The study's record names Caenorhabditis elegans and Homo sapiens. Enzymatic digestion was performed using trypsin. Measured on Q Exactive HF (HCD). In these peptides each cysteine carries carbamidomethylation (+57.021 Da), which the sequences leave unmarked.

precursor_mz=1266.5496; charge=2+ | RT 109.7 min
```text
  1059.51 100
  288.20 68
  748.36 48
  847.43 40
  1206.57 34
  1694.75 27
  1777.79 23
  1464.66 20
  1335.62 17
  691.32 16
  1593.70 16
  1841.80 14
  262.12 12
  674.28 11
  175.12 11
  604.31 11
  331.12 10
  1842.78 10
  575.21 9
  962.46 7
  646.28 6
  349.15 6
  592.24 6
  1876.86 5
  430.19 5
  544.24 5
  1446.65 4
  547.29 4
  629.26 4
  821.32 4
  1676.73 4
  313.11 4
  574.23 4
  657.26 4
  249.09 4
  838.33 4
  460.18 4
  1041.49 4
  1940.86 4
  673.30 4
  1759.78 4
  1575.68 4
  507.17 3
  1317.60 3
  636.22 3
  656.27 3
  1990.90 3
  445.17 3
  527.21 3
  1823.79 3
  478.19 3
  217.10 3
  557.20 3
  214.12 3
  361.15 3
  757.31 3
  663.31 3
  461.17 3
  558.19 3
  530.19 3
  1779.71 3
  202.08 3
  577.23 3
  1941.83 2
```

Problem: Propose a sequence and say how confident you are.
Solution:
#1 FNSENVM(ox)TEEEFPDVGSGGSDLR: high, 99%

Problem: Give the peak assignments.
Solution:
175.12  y1
288.20  y2
604.31  y6
748.36  y8
847.43  y9
962.46  y10
1059.51  y11
1206.57  y12
1335.62  y13
1464.66  y14
1593.70  y15
1694.75  y16
1841.80  y17
1940.86  y18
262.12  b2
349.15  b3
478.19  b4
592.24  b5
838.33  b7
1041.49  y11-H2O
1317.60  y13-H2O
1446.65  y14-H2O
1575.68  y15-H2O
1676.73  y16-H2O
1777.79  y17-CH4SO
1823.79  y17-H2O
1876.86  y18-CH4SO
1990.90  y19-CH4SO
460.18  b4-H2O
461.17  b4-NH3
574.23  b5-H2O
575.21  b5-NH3
673.30  b6-H2O
674.28  b6-NH3
821.32  b7-NH3
202.08  internal NS
214.12  internal NV
249.09  internal M(ox)T
313.11  internal NSE-H2O
331.12  internal NSE
430.19  internal SENV
445.17  internal NSEN
507.17  internal M(ox)TEE

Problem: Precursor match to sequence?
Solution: Theory gives m/z 1266.5452; the error is then +3.5 ppm.

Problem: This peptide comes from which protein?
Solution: NADH-ubiquinone oxidoreductase 75 kDa subunit, mitochondrial (nuo-5, Q9N4Y8, Caenorhabditis elegans), residues 364 to 386.

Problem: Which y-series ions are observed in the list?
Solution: y1, y2, y6, y8, y9, y10, y11, y12, y13, y14, y15, y16, y17 and y18.

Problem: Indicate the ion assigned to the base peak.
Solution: m/z 1059.51 represents y11, namely the last 11 residues (PDVGSGGSDLR), charge 1+.